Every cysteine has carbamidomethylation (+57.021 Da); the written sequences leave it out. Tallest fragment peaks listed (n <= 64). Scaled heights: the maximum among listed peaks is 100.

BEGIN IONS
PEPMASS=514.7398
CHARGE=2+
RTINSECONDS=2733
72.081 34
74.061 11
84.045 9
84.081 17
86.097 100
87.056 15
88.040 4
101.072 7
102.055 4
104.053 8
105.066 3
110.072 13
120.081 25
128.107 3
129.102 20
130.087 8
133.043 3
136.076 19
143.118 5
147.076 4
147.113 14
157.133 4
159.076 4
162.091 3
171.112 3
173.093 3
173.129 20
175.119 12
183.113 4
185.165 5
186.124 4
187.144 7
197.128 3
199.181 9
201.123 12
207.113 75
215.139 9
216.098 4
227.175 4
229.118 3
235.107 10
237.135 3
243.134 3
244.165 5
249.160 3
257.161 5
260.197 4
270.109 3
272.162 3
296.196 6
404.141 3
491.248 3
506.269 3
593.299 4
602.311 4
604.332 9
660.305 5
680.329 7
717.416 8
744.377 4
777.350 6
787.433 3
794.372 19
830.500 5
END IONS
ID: SFNSSDMLK - 99%
Mods: none | Chemical formula: C43H69N11O16S | Precursor error: +0.6 ppm | Cleavages seen: 6 of 8
Annotation: 147.113 is y1+, 260.197 is y2+, 506.269 is y4+, 593.299 is y5+, 680.329 is y6+, 794.372 is y7+, 235.107 is b2+, 129.102 is y1-H2O+, 130.087 is y1-NH3+, 777.350 is y7-NH3+, 207.113 is a2+, 404.141 is int(NSSD), 84.081 is imm(K-NH3), 86.097 is imm(L/I), 87.056 is imm(N), 88.040 is imm(D), 104.053 is imm(M), 120.081 is imm(F)

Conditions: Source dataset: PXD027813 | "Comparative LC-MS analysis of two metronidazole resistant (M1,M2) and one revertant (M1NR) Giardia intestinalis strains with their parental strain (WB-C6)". Species: Giardia lamblia ATCC 50803. Sample conditions: material: trophozoite cells; medium: TYI-S-33; strain: WB-C6; genotype: parental, metronidazole sensitive. The protein sample was treated with trypsin for digestion. Mass spectrometer: Q Exactive Plus. Fragmentation method: HCD.